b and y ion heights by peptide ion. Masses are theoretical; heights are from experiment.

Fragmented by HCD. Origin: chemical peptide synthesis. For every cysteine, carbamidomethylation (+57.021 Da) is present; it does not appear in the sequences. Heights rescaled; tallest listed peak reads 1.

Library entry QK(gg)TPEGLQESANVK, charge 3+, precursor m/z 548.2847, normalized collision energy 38
147.113 ... 0.34 <y1+>
216.134 ... 0.04 <y4++>
246.181 ... 0.35 <y2+>
259.650 ... 0.03 <y5++>
285.156 ... 0.06 <b4++>
360.224 ... 0.37 <y3+>
371.204 ... 0.18 <b2+>
378.188 ... 0.05 <b6++>
431.261 ... 0.35 <y4+>
472.251 ... 0.36 <b3+>
473.254 ... 0.10 <y9++>
518.293 ... 1.00 <y5+>
647.336 ... 1.00 <y6+>
698.347 ... 0.04 <b5+>
755.368 ... 0.31 <b6+>
775.394 ... 0.56 <y7+>
868.452 ... 0.10 <b7+>
945.500 ... 0.08 <y9+>

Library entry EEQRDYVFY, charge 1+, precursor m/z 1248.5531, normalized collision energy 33
259.092 ... 0.05 <b2+>
329.150 ... 0.05 <y2+>
387.151 ... 0.07 <b3+>
543.252 ... 0.25 <b4+>
658.279 ... 0.55 <b5+>
821.342 ... 0.15 <b6+>
862.409 ... 0.10 <y6+>
920.411 ... 0.18 <b7+>
990.468 ... 1.00 <y7+>
1067.479 ... 0.38 <b8+>
1119.510 ... 0.31 <y8+>

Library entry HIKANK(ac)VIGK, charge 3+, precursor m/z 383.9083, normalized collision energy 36
147.113 ... 0.33 <y1+>
204.134 ... 1.00 <y2+>
225.645 ... 0.01 <b4++>
251.150 ... 0.58 <b2+>
317.218 ... 0.36 <y3+>
367.719 ... 0.35 <b6++>
379.245 ... 0.04 <b3+>
416.287 ... 0.13 <y4+>
417.253 ... 0.07 <b7++>
450.282 ... 0.11 <b4+>
564.325 ... 0.31 <b5+>
586.392 ... 0.03 <y5+>
700.435 ... 0.02 <y6+>
734.431 ... 0.13 <b6+>
771.472 ... 0.08 <y7+>
833.499 ... 0.06 <b7+>
899.567 ... 0.01 <y8+>

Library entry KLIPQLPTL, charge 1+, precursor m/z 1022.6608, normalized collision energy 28
330.202 ... 0.15 <y3+>
355.270 ... 0.08 <b3+>
443.286 ... 0.12 <y4+>
580.382 ... 0.18 <b5+>
668.398 ... 0.98 <y6+>
693.466 ... 1.00 <b6+>
781.482 ... 0.13 <y7+>
790.519 ... 0.03 <b7+>
891.566 ... 0.04 <b8+>

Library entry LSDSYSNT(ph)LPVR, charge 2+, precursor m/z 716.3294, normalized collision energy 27
175.119 ... 0.18 <y1+>
201.123 ... 0.30 <b2+>
274.187 ... 0.04 <y2+>
316.150 ... 0.13 <b3+>
371.240 ... 1.00 <y3+>
403.182 ... 0.18 <b4+>
484.324 ... 0.22 <y4+>
515.242 ... 0.05 <y8++>
566.246 ... 0.09 <b5+>
659.787 ... 0.05 <y11++>
665.338 ... 0.07 <y5+>
767.321 ... 0.05 <b7+>
779.381 ... 0.13 <y6+>
866.413 ... 0.80 <y7+>
1029.476 ... 0.30 <y8+>
1116.509 ... 0.28 <y9+>
1231.535 ... 0.29 <y10+>
1318.568 ... 0.16 <y11+>

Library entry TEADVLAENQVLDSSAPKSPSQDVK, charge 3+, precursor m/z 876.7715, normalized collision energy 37
147.113 ... 0.12 <y1+>
231.098 ... 1.00 <b2+>
246.181 ... 0.21 <y2+>
302.135 ... 0.22 <b3+>
361.208 ... 0.07 <y3+>
417.162 ... 0.51 <b4+>
489.267 ... 0.03 <y4+>
493.269 ... 0.03 <y9++>
516.230 ... 0.11 <b5+>
576.299 ... 0.05 <y5+>
615.820 ... 0.02 <y12++>
629.314 ... 0.03 <b6+>
673.352 ... 0.49 <y6+>
700.351 ... 0.02 <b7+>
729.875 ... 0.05 <y14++>
760.384 ... 0.28 <y7+>
779.410 ... 0.03 <y15++>
843.439 ... 0.02 <y16++>
888.479 ... 0.04 <y8+>
900.460 ... 0.02 <y17++>
964.982 ... 0.02 <y18++>
985.531 ... 0.49 <y9+>
1000.500 ... 0.02 <y19++>
1056.568 ... 0.09 <y10+>
1143.600 ... 0.07 <y11+>
1230.632 ... 0.13 <y12+>
1345.659 ... 0.13 <y13+>
1458.743 ... 0.13 <y14+>
1557.812 ... 0.05 <y15+>

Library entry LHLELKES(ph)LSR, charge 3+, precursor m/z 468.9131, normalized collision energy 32
175.119 ... 0.12 <y1+>
251.150 ... 1.00 <b2+>
262.151 ... 0.17 <y2+>
364.234 ... 0.17 <b3+>
375.235 ... 0.17 <y3+>
400.189 ... 0.07 <y6++>
456.731 ... 0.16 <y7++>
493.277 ... 0.29 <b4+>
521.252 ... 0.05 <y8++>
542.233 ... 0.05 <y4+>
577.794 ... 0.20 <y9++>
606.361 ... 0.09 <b5+>
646.324 ... 0.04 <y10++>
671.276 ... 0.04 <y5+>
799.371 ... 0.08 <y6+>
912.455 ... 0.06 <y7+>
1041.498 ... 0.02 <y8+>